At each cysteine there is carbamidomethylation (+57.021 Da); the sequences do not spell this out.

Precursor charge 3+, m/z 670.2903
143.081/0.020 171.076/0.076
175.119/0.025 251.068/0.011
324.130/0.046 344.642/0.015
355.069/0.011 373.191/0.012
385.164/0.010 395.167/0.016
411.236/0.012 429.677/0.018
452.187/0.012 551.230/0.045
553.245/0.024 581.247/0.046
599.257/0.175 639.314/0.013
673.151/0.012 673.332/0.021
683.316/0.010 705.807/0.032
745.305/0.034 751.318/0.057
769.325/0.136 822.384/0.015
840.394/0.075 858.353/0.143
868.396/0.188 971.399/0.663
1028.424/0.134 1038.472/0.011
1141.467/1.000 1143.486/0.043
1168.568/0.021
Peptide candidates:
1. EGHAGFP(+15.99)GVP(+15.99)GP(+15.99)P(+15.99)GHSCER | 75%
Precursor neutral mass: 2007.849 Da
Labelled peaks:
1141.467	y10
971.399	y8
868.396	b9
599.257	b6
858.353	y7
769.325	b8
1028.424	y9
171.076	int. P(+15.99)G
840.394	a9
751.318	b8-H2O
324.130	b3
581.247	b6-H2O
551.230	y4
745.305	y6
705.807	y13++
175.119	y1
143.081	int. P(+15.99)G-CO
429.677	y7++
395.167	b4
344.642	y5++
452.187	b5
1038.472	b11
385.164	b8++

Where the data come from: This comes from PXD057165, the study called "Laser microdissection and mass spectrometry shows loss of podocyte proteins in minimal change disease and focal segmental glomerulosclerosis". Biological source: Homo sapiens. FFPE kidney sections on PEN slides, deparaffinized; glomeruli laser-microdissected; proteins extracted by heating at 98°C in Tris/zwittergent, reduced with TCEP, alkylated with iodoacetamide, digested with trypsin/LysC; label-free LC-MS/MS on Q Exactive. The sample: material: kidney glomeruli (laser-microdissected, FFPE biopsy); clinical group: minimal change disease. The digest was prepared with trypsin. MS/MS acquired on Q Exactive.